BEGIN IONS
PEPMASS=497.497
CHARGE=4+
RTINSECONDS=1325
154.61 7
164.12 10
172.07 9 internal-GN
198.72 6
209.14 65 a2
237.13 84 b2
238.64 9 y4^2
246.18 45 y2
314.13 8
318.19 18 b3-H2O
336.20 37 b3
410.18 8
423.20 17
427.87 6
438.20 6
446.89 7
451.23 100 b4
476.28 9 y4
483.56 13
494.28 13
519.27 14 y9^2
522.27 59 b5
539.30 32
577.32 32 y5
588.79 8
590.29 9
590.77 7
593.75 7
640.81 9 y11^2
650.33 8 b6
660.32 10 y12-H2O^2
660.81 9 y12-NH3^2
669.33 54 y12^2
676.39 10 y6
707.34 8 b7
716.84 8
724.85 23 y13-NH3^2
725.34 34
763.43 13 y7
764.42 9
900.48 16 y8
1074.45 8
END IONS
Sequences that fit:
#1 HVVDAQGNEHHSVTTEVK (confidence 99%)
Mods: none
Theoretical neutral mass: 1985.9555 Da
Intensity explained: 74%
Bond coverage: 13 of 17
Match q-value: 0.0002
From protein: Uncharacterized protein (RvY_17964-1, A0A1D1W425)
Residues: 10-27
Organism: Ramazzottius varieornatus
Measured neutral mass: 1985.959 Da
Order not shown by the fragments: H1-V2, N8-E9, T15-E16, V17-K18

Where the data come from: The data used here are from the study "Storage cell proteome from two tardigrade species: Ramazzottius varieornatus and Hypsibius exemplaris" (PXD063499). Organisms in this study: Ramazzottius varieornatus and Hypsibius exemplaris. Sample details: material: storage cells; treatment: starved 48 h. The protease here was trypsin. Fragmentation by HCD; spectra measured on Orbitrap Exploris 480.